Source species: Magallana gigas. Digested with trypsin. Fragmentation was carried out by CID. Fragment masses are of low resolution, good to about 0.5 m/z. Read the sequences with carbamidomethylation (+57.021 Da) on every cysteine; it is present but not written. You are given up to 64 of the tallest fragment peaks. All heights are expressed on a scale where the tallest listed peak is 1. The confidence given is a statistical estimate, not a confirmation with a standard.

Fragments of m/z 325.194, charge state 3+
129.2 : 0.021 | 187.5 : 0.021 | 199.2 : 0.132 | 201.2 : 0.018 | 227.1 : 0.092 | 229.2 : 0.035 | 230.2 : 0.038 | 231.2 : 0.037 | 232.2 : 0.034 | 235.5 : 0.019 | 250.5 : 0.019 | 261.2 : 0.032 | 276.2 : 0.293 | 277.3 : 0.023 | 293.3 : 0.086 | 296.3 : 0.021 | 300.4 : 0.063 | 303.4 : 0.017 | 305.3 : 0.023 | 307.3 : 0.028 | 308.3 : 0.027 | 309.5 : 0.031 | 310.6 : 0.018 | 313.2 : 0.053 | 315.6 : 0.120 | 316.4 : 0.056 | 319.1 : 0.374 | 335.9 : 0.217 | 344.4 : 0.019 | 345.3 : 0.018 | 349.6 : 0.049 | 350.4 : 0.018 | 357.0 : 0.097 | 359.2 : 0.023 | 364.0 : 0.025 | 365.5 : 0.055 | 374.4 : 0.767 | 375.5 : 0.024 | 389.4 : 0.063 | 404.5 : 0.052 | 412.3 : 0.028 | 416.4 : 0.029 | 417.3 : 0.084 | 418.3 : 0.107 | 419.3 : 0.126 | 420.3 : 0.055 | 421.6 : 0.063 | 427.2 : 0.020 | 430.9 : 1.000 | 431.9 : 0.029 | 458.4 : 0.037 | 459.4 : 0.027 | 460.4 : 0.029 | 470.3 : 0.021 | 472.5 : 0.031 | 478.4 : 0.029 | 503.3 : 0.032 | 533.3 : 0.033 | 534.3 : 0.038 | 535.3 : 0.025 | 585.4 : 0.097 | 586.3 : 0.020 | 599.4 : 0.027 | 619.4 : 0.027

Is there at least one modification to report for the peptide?
No, there is none to report.

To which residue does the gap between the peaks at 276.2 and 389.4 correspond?
For a gap of 113.2, the match is leucine or isoleucine (L/I), with residue mass 113.1.

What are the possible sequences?
LLKDDLTR
Reliability: 99%

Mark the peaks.
199.2 [a2+] | 276.2 [y2+] | 293.3 [b5++] | 319.1 [p-H2O+++] | 374.4 [y6++] | 389.4 [y3+] | 430.9 [y7++] | 470.3 [b4+] | 585.4 [b5+] | 586.3 [b5+ 13C] | 619.4 [y5+]

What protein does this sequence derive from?
carbonic anhydrase (CGI_10009060, K1RCM3), residues 247 to 254; number of other genes with the same peptide: 1.

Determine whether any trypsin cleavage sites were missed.
Cleavage was missed after K3, for a total of 1.

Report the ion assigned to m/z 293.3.
For m/z 293.3, the assignment is b5++: the first 5 residues (LLKDD), charge 2+.

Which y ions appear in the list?
y2, y3, y5, y6 and y7.